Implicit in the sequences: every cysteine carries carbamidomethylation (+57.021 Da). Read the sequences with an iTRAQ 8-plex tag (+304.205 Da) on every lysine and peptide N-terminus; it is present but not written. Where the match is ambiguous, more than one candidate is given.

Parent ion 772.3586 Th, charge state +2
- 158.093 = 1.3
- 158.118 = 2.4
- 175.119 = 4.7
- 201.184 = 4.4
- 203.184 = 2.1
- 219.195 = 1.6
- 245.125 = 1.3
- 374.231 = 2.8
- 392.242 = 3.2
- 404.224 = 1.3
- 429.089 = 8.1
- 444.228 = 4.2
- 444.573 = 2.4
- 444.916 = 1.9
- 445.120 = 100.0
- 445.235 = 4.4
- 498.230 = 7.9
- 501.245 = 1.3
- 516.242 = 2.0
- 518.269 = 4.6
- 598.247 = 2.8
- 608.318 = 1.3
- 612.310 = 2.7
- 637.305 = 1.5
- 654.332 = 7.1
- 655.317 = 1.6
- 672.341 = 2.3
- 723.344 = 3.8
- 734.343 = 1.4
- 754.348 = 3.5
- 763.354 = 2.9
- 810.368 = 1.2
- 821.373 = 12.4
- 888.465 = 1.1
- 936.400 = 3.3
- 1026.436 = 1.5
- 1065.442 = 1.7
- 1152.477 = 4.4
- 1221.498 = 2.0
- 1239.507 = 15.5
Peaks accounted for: y8 at 821.373; y1 at 175.119; y5 at 518.269; y11 at 1152.477; b4 at 723.344; y9 at 936.400; b1 at 392.242; precursor-H2O++ at 763.354; y10 at 1065.442; b7 at 1026.436; y7 at 734.343; b3 at 608.318; y1-NH3 at 158.093; y4 at 404.224; y2-NH3 at 245.125; y5-NH3 at 501.245; b5 at 810.368
Candidate peptides:
- SSEDSSENAASR: 99%
Formula: C52[13C]7H98N19[15N]O28; Mass error: -2.5 ppm; Matched intensity: 22%; Backbone bonds with an ion: 8 of 11; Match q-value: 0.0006

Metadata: The sample originates from Rattus rattus. Experimental condition: material: INS-1E insulinoma cells; strain: INS-1E. The proteins were cleaved with trypsin. Setup: LTQ Orbitrap Velos, HCD.